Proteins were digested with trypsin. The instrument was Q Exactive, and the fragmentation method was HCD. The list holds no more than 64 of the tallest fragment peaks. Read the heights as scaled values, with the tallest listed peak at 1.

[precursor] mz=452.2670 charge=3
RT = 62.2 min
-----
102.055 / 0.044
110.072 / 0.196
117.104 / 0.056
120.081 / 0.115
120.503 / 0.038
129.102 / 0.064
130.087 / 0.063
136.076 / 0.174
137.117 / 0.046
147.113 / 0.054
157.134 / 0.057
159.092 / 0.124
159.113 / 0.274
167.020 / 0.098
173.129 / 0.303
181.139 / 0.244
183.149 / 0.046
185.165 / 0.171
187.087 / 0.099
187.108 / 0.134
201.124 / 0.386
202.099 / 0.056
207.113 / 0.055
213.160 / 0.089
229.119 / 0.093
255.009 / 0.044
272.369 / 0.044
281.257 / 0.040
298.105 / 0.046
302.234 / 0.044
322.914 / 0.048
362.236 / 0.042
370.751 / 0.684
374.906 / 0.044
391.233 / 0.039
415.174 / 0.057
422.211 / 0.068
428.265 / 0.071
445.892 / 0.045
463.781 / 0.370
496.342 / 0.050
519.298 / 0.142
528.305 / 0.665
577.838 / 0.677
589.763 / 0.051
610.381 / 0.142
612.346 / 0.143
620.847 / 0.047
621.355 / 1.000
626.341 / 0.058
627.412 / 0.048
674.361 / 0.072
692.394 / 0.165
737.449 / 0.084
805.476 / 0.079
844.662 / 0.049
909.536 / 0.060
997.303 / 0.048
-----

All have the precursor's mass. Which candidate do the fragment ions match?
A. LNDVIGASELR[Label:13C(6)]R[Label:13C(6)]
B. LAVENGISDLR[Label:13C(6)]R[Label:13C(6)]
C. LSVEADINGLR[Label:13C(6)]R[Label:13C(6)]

C, peptide LSVEADINGLR[Label:13C(6)]R[Label:13C(6)]. Series b and y, matched ions: 3 for A, 2 for B and 9 for C.

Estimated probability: 99%
Matched peaks: 621.355 (y11^2), 370.751 (y6^2), 577.838 (y10^2), 528.305 (y9^2), 201.124 (b2), 463.781 (y8^2), 173.129 (a2), 159.113 (int SV-28), 181.139 (y1), 612.346 (y11-18^2), 519.298 (y9-18^2), 610.381 (y5-17), 187.108 (int SV), 229.119 (int VE), 428.265 (y7^2), 909.536 (y8-17), 496.342 (y4-17), 627.412 (y5), 102.055 (E immonium), 362.236 (y6-17^2)